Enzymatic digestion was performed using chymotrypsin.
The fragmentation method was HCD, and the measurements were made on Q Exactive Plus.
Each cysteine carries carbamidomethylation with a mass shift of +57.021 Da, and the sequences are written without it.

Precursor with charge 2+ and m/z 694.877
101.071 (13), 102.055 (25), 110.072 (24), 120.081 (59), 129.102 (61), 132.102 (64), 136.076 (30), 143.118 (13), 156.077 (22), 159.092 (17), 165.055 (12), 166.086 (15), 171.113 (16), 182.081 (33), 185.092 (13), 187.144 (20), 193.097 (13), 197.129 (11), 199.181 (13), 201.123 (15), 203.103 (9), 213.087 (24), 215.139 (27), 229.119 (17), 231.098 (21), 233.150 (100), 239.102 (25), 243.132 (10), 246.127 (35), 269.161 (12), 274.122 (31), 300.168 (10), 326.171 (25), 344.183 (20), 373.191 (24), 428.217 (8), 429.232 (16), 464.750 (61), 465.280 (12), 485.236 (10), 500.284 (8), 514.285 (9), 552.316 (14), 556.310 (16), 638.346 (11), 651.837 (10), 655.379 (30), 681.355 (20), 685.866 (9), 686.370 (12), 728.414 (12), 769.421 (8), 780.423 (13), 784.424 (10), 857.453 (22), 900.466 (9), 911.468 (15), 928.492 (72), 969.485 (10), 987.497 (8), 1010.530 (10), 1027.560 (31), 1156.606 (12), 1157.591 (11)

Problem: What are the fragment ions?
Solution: 132.102 y(1) +L | 233.150 y(2) +T | 274.122 b(2) +CL | 373.191 b(3) +V | 728.414 b(6) +KNL | 857.453 b(7) +E | 429.232 b(7)++ | 928.492 b(8) +A | 464.750 b(8)++ | 1027.560 b(9) +V | 514.285 b(9)++ | 1156.606 b(10) +E | 215.139 y(2)-H2O | 344.183 y(3)-H2O | 911.468 b(8)-NH3 | 1010.530 b(9)-NH3 | 246.127 a(2) | 685.866 p-H2O++ | 686.370 p-NH3++ | 143.118 AV-CO internal | 171.113 AV internal | 201.123 VE-CO internal | 203.103 ET-CO internal | 213.087 ET-H2O internal | 229.119 VE internal | 231.098 ET internal | 243.132 LE internal | 428.217 NLEA internal | 102.055 imm(E)

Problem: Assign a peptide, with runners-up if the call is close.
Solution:
  CLVKNLEAVETL: almost certain